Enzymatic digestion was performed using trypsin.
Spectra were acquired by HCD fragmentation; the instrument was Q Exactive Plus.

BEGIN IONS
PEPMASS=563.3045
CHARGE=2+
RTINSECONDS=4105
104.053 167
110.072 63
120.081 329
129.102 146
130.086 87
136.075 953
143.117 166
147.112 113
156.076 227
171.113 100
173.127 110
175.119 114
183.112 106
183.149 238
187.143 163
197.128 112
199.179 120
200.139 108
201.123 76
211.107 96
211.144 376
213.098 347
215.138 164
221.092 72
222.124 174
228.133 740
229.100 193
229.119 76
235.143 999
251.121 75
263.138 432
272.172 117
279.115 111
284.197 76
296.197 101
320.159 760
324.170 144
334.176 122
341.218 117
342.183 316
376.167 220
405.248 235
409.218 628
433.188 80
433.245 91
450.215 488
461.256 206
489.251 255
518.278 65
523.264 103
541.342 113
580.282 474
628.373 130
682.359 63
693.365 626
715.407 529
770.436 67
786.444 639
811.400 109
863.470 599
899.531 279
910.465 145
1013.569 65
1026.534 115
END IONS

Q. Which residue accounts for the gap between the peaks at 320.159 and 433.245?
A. A difference of 113.086 is observed; it matches leucine or isoleucine (L/I), residue mass 113.084.

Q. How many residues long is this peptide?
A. Residue count: 11.

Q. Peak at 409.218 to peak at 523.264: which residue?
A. Measured gap 114.046 versus residue mass 114.043: a match to asparagine (N).

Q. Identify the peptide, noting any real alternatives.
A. {"VYGIIGNPVGH": "secure"}

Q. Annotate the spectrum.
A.
imm H	110.072
imm Y	136.075
int. GI-CO	143.117
y1	156.076
int. GI	171.113
int. PV	197.128
y2	213.098
int. YG	221.092
a2	235.143
b2	263.138
int. GII	284.197
b3	320.159
int. YGI	334.176
int. GIIG	341.218
a4	405.248
y4	409.218
b4	433.245
y5	523.264
y6	580.282
y7	693.365
y9	863.470
y10	1026.534

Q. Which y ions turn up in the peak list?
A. y1, y2, y4, y5, y6, y7, y9 and y10.

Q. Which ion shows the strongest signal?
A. Peak at m/z 235.143, assigned a2: the first 2 residues (VY), charge 1+, minus CO.